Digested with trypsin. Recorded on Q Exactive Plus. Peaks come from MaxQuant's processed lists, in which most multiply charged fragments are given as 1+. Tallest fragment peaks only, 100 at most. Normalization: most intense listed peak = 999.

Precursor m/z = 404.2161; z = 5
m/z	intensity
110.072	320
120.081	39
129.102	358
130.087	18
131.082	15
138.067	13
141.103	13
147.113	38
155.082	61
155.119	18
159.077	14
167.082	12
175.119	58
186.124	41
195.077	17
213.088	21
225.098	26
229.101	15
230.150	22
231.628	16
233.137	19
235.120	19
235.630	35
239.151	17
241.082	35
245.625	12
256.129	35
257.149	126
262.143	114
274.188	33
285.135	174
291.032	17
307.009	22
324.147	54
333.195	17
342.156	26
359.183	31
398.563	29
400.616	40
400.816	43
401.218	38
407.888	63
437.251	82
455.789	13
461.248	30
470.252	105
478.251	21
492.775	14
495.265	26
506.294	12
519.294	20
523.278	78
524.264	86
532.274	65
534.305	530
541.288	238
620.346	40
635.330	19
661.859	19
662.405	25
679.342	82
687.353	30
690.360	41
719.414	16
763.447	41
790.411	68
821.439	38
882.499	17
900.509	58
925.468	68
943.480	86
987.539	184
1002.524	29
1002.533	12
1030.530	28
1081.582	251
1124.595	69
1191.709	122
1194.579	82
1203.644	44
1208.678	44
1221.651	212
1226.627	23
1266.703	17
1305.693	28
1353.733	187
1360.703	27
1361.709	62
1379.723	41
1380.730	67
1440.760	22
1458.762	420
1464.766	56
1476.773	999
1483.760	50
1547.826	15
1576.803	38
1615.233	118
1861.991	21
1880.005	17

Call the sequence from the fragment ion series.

The precursor sits at m/z 404.2161 with charge 5+, so the neutral mass is 2016.044 Da.

y series | from C-terminus | start H2O + H+ (19.018):
y1 175.119: +156.101 = R
y2 274.188: +99.069 = V
y3 437.251: +163.063 = Y
y4 534.305: +97.054 = P
y5 662.405: +128.100 = K
y6 763.447: +101.042 = T
y7 900.509: +137.062 = H
y8 987.539: +87.030 = S
y9 1124.595: +137.056 = H
y10 1221.651: +97.056 = P
y12 1379.723: +158.072 = possibly A + S, or G + T (order not shown)
y13 1476.773: +97.050 = P
y14 1547.826: +71.053 = A
y(n) 1880.005: +332.179 = a gap of unknown composition
Spacing between the final y ion and MH+: 137.05 = H

Here is the b series, read from the N-terminus and starting from a proton (1.007):
b2 285.135: +284.128 = possibly F + H (order not shown)
b3 342.156: +57.021 = G
b4 470.252: +128.096 = K
b5 541.288: +71.036 = A
b(n) 1030.530: +489.242 = a gap of unknown composition
b(n) 1483.760: +453.230 = a gap of unknown composition

b 285.135 plus y 1880.005 differs from the neutral mass plus two protons by 147.08 = F

From these steps alone: HFGKAP{158.072}PHSHTKPYVR.

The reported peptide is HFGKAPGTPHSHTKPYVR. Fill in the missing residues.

158.072 = GT (calculated 158.069)
Total: 2016.044 Da calculated, 2016.044 Da from the precursor.

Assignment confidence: 99%
Peak labels: 175.119 y1, 274.188 y2, 437.251 y3, 534.305 y4, 662.405 y5, 763.447 y6, 900.509 y7, 987.539 y8, 1124.595 y9, 1221.651 y10, 407.888 y10 3+, 661.859 y11 2+, 1379.723 y12, 690.360 y12 2+, 1476.773 y13, 1547.826 y14, 1880.005 y17, 285.135 b2, 342.156 b3, 470.252 b4, 235.630 b4 2+, 541.288 b5, 1030.530 b10, 1483.760 b14, 882.499 y7-H2O, 1203.644 y10-H2O, 1361.709 y12-H2O, 1458.762 y13-H2O, 1861.991 y17-H2O, 324.147 b3-H2O, 523.278 b5-H2O, 524.264 b5-NH3, 262.143 b5-H2O 2+, 1002.533 a10, 400.616 precursor-H2O 5+, 400.816 precursor-NH3 5+, 131.082 int. GT-CO, 155.082 int. PG, 159.077 int. GT, 186.124 int. GK, 225.098 int. HS, 230.150 int. TK, 235.120 int. PH, 256.129 int. PGT, 333.195 int. FGK, 110.072 Imm-H, 120.081 Imm-F, 1380.730 y12 13C